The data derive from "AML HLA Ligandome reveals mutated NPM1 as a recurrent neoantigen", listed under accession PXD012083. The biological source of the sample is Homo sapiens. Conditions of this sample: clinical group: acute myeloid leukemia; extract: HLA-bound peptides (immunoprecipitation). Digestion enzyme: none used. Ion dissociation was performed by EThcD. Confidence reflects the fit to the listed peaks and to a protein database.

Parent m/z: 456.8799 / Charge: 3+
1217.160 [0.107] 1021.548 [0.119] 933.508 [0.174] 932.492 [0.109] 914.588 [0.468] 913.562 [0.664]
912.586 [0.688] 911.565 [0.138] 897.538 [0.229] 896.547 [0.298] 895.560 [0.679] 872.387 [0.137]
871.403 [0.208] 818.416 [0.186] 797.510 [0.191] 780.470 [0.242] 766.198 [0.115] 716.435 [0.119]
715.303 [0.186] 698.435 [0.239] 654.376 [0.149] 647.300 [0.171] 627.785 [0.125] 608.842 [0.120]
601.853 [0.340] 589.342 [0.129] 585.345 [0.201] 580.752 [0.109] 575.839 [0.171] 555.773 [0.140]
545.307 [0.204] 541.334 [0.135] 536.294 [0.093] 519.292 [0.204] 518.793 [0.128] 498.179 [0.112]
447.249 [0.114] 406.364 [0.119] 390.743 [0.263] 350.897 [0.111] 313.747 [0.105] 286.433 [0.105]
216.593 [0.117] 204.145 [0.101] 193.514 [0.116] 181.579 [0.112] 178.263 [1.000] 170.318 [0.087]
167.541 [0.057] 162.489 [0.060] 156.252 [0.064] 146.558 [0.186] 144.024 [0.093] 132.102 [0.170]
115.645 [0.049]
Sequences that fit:
  EEFEYRHVM(+15.99)L: highly likely
Chemical formula: C61H89N15O19S
Calculated monoisotopic mass: 1367.6180 Da
Share of listed intensity explained: 9%
Bonds covered: 5 of 9
Assigned peaks:
y1	132.10
y8++	555.77
z6	818.42
c5	715.30
c6	871.40
c9++	627.79